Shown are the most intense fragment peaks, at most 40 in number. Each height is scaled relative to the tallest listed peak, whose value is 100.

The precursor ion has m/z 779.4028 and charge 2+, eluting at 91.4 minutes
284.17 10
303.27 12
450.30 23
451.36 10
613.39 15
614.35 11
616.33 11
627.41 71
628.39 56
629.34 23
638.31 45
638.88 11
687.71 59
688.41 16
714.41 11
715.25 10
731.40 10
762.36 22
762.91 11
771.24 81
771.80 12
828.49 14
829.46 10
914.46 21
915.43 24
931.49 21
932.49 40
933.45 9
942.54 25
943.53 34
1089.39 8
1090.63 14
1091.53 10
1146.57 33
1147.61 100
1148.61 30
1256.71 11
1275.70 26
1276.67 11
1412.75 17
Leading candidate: LAVQGFNNTYFGVK 99%
Modified residues: none | Elemental formula: C73H108N18O20 | Calculated monoisotopic mass: 1556.7987 Da | Explained intensity: 24% | Bonds covered: 9 of 13 | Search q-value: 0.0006 | Protein's organism: Prymnesium parvum | Measured neutral mass: 1556.791 Da
Fragment assignments:
ion	m/z
y3	303.27
y4	450.30
y5	613.39
y6	714.41
y7	828.49
y8	942.54
y10	1146.57
y12++	687.71
b3	284.17
b6	616.33
y11-H2O	1256.71
b10-H2O	1090.63

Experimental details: Origin (species): Prymnesium parvum. The sample: strain: 12B1; material: lyophilized cell pellet; extract: tryptic peptides (urea/SDS lysate). Proteins were digested with trypsin. The spectra come from Orbitrap Fusion, and fragmentation was by CID. The fragment scans are low resolution (about ±0.5 m/z).